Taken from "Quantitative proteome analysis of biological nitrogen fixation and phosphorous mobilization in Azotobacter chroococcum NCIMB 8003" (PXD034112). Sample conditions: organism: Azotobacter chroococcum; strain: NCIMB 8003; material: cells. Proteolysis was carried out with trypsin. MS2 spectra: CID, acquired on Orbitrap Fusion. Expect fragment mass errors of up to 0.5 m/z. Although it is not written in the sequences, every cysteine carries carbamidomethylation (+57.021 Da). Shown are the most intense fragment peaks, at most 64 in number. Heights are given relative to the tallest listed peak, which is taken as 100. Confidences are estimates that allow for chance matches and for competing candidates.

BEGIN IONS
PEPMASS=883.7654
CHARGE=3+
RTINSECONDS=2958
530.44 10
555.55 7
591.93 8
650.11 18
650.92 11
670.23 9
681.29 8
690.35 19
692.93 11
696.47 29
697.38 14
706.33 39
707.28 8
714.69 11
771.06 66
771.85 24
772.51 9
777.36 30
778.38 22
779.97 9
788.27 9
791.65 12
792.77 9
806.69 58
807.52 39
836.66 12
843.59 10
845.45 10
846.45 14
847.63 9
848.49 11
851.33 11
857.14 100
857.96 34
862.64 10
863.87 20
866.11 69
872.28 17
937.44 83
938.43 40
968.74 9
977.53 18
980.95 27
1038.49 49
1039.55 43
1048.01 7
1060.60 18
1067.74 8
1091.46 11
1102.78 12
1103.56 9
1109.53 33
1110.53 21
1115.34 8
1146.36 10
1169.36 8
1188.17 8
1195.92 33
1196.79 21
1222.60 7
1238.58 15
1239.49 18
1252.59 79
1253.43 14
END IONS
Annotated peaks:
y5 530.44
y6 +C 690.35
y7 +S 777.36
y8 +C 937.44
y9 +T 1038.49
y10 +A 1109.53
y10^2 555.55
y11 +E 1238.58
y17^2 977.53
y19^2 +IH 1102.78
b6 696.47
b11^2 650.11
b12^2 +I 706.33
b13^2 +E 771.06
b14^2 +A 806.69
b15^2 +T 857.14
b17^2 +CS 980.95
b18^2 +C 1060.60
b20^2 +GN 1146.36
y21^2 or b21^2 1195.92
b6 isotope 697.38
y8 isotope 938.43
y10 isotope 1110.53
Best match: MKADIHPNYVEIEATCSCGNVIK
Estimated confidence: confident, 99%
Chemical formula: C112H181N31O37S3 | Calculated mass: 2648.2397 Da | Error: +13.1 ppm | Bond coverage: 11 of 22 | Measured neutral mass: 2648.274 Da | Order not shown by the fragments: M1-D4, I5-H6, P7-E11, G19-N20, V21-K23